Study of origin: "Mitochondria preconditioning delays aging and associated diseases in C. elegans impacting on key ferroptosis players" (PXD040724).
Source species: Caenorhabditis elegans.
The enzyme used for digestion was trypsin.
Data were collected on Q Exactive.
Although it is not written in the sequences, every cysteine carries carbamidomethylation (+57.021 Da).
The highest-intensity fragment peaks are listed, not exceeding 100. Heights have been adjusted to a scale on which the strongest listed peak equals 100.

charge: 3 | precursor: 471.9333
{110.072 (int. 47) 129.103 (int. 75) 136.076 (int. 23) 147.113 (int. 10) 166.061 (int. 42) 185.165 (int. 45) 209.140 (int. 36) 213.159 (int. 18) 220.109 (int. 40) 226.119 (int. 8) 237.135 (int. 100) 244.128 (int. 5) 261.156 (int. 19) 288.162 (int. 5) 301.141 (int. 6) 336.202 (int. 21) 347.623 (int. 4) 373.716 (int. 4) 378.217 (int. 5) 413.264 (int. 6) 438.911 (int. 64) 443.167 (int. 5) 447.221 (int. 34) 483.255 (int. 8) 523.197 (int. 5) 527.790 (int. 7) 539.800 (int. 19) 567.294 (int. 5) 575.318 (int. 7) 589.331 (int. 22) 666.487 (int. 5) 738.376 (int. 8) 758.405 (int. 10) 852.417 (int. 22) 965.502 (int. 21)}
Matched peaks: imm. H 110.07; y1-H2O 129.10; imm. Y 136.08; y1 147.11; internal VI-CO 185.17; a2 209.14; internal VI 213.16; b2 237.14; y2-NH3 244.13; y2 261.16; y5^2 288.16; b3 336.20; y11^3 438.91; y4 447.22; y8^2 483.26; y9^2 539.80; y5 575.32; y10^2 589.33; y6 738.38; y7 852.42; y8 965.50
Suggested sequence: VHVILNYKGENK
Certainty: 99%
Elemental formula: C64H104N18O18
Mass error: +0.3 ppm
Share of listed intensity explained: 80%
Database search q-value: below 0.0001
From protein: Calreticulin (crt-1, P27798)
Protein positions: 139-150
Organism: Caenorhabditis elegans
Order not fixed by the main ion series: G9-E10